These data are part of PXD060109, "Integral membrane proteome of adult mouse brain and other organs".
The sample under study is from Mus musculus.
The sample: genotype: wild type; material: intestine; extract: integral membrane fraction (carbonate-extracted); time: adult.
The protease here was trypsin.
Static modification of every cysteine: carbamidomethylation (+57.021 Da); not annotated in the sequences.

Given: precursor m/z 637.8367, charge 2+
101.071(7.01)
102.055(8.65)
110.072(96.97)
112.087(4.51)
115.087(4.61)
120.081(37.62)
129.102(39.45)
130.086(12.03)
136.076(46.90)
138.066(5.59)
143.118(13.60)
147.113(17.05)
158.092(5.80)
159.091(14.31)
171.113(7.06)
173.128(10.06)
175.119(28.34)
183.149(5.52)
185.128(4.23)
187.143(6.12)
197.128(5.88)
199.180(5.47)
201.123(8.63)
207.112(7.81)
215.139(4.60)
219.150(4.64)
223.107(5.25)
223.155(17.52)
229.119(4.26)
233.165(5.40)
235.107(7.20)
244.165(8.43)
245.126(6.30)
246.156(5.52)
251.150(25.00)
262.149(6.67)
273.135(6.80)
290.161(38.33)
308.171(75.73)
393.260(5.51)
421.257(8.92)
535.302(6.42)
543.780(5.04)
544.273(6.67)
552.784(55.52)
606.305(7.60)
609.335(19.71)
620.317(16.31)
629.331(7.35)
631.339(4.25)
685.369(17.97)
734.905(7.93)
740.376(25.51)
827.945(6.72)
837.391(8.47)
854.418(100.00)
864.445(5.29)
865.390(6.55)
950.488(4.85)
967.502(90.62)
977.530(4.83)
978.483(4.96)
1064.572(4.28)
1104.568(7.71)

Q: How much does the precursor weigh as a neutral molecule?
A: 1273.659 Da, where the mass equals 2 times (m/z − 1.00728).

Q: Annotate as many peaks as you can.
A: 175.119 = y1, 262.149 = y2, 609.335 = y5, 740.376 = y6, 854.418 = y7, 967.502 = y8, 1104.568 = y9, 552.784 = y9++, 171.113 = b2, 308.171 = b3, 421.257 = b4, 535.302 = b5, 158.092 = y1-NH3, 245.126 = y2-NH3, 837.391 = y7-NH3, 543.780 = y9-H2O++, 544.273 = y9-NH3++, 290.161 = b3-H2O, 143.118 = a2, 393.260 = a4, 173.128 = int. IS-CO, 201.123 = int. IS, 207.112 = int. SF-CO, 223.155 = int. LH-CO, 235.107 = int. SF, 251.150 = int. LH, 110.072 = imm(H), 112.087 = imm(R-NH3), 120.081 = imm(F)

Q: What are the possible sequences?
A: GLHLNMSFISR
P(correct): 99%

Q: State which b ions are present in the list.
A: b2, b3, b4 and b5.

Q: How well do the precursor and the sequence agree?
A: Against the calculated m/z of 637.8373, the error is -1.0 ppm.

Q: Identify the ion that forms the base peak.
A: m/z 854.418 is labelled y7, which refers to the last 7 residues (NMSFISR), charge 1+.

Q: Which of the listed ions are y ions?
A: y1, y2, y5, y6, y7, y8 and y9.